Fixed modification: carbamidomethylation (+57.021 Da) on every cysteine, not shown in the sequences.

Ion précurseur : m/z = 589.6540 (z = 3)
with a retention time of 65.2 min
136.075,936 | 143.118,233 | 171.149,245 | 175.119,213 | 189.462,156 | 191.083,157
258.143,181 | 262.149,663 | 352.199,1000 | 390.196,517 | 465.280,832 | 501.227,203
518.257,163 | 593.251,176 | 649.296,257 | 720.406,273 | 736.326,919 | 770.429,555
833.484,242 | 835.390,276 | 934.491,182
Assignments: 390.196 = y3 +NEK, 518.257 = y4 +Q, 649.296 = y5 +M, 736.326 = y6 +S, 835.390 = y7 +V, 352.199 = b3 +ITH, 465.280 = b4 +L, 720.406 = b7 +PTG, 833.484 = b8 +I, 258.143 = y2-H2O, 501.227 = y4-NH3
Best hit: ITHLPTGIVVSMQNEK [more likely than not, 75%]; alternatively ITHLPTGLVVSMQNEK [less likely, 5%]; alternatively LTHLPTGIVVSMQNEK [less likely, 5%]; alternatively ITHIPTGLVVSMQNEK [less likely, 5%]
The I/L forms fit the peaks equally well.

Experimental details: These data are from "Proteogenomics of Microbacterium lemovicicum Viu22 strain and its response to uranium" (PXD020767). Sample origin: Microbacterium sp. LEw-1055. The protease used was trypsin. Source instrument: Q Exactive HF.